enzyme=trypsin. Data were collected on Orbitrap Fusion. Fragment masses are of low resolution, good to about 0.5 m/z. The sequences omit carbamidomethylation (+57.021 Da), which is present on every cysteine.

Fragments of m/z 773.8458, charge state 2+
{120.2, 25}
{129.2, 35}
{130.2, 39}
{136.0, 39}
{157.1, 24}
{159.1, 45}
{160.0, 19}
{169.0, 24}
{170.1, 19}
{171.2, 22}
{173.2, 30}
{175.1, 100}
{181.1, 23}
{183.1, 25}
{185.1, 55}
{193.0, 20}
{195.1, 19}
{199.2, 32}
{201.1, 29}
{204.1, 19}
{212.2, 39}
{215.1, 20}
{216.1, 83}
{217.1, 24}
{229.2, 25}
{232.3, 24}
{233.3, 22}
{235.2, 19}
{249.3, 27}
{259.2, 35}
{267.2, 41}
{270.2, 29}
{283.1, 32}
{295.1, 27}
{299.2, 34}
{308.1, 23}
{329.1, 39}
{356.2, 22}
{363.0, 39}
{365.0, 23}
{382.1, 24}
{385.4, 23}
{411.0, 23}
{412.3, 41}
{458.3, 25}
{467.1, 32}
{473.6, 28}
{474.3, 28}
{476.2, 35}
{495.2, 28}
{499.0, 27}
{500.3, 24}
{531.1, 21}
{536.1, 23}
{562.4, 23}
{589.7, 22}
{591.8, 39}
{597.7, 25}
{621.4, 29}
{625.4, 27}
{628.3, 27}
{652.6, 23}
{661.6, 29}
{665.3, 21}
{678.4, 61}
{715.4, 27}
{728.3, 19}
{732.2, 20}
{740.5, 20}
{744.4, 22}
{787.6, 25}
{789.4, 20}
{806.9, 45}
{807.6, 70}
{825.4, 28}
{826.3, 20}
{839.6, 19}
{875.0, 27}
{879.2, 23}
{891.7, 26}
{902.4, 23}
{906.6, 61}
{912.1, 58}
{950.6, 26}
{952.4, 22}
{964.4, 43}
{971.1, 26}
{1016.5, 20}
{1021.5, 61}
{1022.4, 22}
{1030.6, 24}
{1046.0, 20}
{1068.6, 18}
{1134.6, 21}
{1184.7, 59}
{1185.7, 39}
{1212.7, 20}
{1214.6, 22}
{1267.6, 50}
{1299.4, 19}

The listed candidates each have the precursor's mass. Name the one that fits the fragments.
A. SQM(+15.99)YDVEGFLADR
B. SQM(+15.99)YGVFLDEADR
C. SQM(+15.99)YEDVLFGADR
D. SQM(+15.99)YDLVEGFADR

Answer: A, SQM(+15.99)YDVEGFLADR. For the b and y ions, the match counts are 11 for A, 6 for B, 6 for C and 6 for D.

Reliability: 99%
Peaks accounted for:
* 175.1 = y(1)
* 216.1 = b(2)
* 807.6 = y(7)
* 678.4 = y(6)
* 1021.5 = y(9)
* 906.6 = y(8)
* 1184.7 = y(10)
* 136.0 = immonium Y
* 363.0 = b(3)
* 1185.7 = y(10) isotope
* 199.2 = b(2)-NH3
* 621.4 = y(5)
* 474.3 = y(4)
* 120.2 = immonium F
* 157.1 = y(1)-H2O
* 1022.4 = y(9) isotope
* 789.4 = y(7)-H2O